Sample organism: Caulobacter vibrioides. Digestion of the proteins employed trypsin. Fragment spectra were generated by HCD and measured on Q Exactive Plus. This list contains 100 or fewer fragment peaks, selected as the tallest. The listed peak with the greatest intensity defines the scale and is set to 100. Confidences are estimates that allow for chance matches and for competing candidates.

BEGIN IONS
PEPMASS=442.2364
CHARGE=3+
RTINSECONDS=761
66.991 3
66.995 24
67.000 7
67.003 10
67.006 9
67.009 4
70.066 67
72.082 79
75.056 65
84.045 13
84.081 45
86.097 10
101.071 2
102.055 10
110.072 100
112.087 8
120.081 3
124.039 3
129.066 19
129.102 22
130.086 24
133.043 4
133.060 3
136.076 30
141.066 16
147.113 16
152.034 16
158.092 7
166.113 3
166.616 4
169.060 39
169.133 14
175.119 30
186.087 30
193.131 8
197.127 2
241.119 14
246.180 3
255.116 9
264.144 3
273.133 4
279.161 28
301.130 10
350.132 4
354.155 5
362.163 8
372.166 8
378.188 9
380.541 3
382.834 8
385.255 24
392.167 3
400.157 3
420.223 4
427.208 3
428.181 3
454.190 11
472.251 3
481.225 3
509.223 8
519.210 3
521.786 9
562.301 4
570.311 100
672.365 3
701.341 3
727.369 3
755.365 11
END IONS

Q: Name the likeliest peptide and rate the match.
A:
1. GQPVRDTGEPIR (confidence 99%)

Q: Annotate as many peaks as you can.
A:
- y1+ +R, 175.119
- y3+ +PI, 385.255
- y3++, 193.131
- y6+ +TGE, 672.365
- y8++ +RD, 472.251
- y9++ +V, 521.786
- y10++ +P, 570.311
- y10+++, 380.541
- b2+ +GQ, 186.087
- b2-NH3+, 169.060
- a2+, 158.092
- imm P, 70.066
- imm V, 72.082
- imm E-H2O, 84.045
- imm L/I, 86.097
- imm Q, 101.071
- imm E, 102.055
- imm R-NH3, 112.087